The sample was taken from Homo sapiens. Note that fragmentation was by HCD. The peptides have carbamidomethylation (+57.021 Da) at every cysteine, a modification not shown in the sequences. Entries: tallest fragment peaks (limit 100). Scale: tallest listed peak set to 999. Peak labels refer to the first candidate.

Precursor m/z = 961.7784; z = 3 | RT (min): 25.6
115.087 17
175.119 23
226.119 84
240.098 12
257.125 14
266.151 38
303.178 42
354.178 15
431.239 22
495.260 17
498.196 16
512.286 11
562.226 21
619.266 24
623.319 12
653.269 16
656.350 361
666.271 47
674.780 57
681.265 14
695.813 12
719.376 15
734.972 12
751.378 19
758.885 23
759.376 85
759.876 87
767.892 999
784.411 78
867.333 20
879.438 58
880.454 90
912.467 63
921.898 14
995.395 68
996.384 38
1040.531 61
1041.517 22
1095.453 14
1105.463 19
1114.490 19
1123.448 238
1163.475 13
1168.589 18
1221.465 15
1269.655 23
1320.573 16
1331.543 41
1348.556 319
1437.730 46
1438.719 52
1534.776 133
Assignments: 175.119: y1 +R | 303.178: y2 +Q | 431.239: y3 +Q | 656.350: y5 +PQ | 784.411: y6 +Q | 912.467: y7 +Q | 1040.531: y8 +Q | 1168.589: y9 +Q | 1269.655: y10 +T | 1437.730: y12 +PA | 719.376: y12 2+ | 1534.776: y13 +P | 767.892: y13 2+ | 880.454: y15 2+ +PQ | 681.265: b7 | 867.333: b9 +GE | 995.395: b10 +Q | 498.196: b10 2+ | 1123.448: b11 +Q | 562.226: b11 2+ | 1348.556: b13 +PQ | 674.780: b13 2+ | 921.898: b18 2+ | 758.885: y13-H2O 2+ | 759.376: y13-NH3 2+ | 1331.543: b13-NH3 | 666.271: b13-NH3 2+ | 653.269: a7 | 1095.453: a11 | 226.119: internal-QP | 257.125: internal-QQ | 266.151: internal-PPA | 354.178: internal-QQP | 495.260: internal-PPATQ | 623.319: internal-PPATQQ | 759.876: y13-NH3 2+ isotope
Likeliest peptide: AGDENGHGEQQPQPPATQQQQPQQQR isolated at M+1
Estimated confidence: 0.90
Modifications: none
Chemical formula: C116H180N42O45
Monoisotopic mass: 2881.3088 Da